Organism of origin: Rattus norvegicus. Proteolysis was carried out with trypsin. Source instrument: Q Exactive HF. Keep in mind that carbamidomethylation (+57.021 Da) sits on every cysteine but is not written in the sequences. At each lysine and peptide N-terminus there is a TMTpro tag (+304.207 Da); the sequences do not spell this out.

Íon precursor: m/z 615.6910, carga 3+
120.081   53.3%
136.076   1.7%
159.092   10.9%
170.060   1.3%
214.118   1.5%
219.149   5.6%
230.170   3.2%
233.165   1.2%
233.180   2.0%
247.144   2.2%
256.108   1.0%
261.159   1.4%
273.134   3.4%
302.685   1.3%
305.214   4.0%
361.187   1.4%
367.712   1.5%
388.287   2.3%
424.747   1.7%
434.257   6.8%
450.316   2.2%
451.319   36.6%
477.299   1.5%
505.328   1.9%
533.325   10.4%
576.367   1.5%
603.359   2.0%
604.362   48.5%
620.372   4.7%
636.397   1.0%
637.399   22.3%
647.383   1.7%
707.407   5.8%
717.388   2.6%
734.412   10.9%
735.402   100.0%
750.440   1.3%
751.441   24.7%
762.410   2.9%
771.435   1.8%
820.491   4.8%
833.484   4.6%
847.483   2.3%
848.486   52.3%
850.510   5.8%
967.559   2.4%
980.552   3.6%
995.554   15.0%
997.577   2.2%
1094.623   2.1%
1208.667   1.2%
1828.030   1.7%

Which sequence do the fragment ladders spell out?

The uncharged mass of the precursor at m/z 615.6910 (3+) is 1844.051 Da.

y series, reading in from the C-terminus, initial value water plus a proton (19.018):
y1 451.319: +432.301 = K(+304.21)
y2 637.399: +186.080 = W
y3 751.441: +114.042 = N
y4 850.510: +99.069 = V
y5 997.577: +147.067 = F
Final y -> MH+: 847.48 = an open gap

Reading the b ions from the N-terminus, with a proton (1.007) as the start:
b1 434.257: +433.250 = E with the terminal +304.21
b2 533.325: +99.068 = V
b3 604.362: +71.037 = A
b4 735.402: +131.040 = M
b5 848.486: +113.084 = L/I
b6 995.554: +147.068 = F
b7 1094.623: +99.069 = V
b8 1208.667: +114.044 = N
Going from the last b ion to the whole peptide (MH+ minus water): 618.38 = perhaps K(+304.21) + W (order unknown)

With a calculated mass of 1844.052 Da, EVAMIFVNWK is the matched peptide. The masses do not tell L from I, so that choice is not read from the ladders.

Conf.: 0.99
Ions assigned: 735.402 -> b4 | 120.081 -> imm(F) | 848.486 -> b5 | 604.362 -> b3 | 451.319 -> y1 | 751.441 -> y3 | 637.399 -> y2 | 995.554 -> b6 | 734.412 -> y3-NH3 | 159.092 -> imm(W) | 533.325 -> b2 | 434.257 -> b1 | 850.510 -> y4 | 707.407 -> a4 | 219.149 -> internal-FV-CO | 820.491 -> a5 | 620.372 -> y2-NH3 | 833.484 -> y4-NH3 | 305.214 -> cleaved tag | 980.552 -> y5-NH3 | 717.388 -> b4-H2O | 967.559 -> a6 | 997.577 -> y5 | 247.144 -> internal-FV | 1094.623 -> b7 | 505.328 -> a2 | 576.367 -> a3 | 367.712 -> y3-NH3++ | 214.118 -> internal-VN | 261.159 -> internal-IF | 361.187 -> internal-FVN | 1208.667 -> b8 | 233.165 -> internal-IF-CO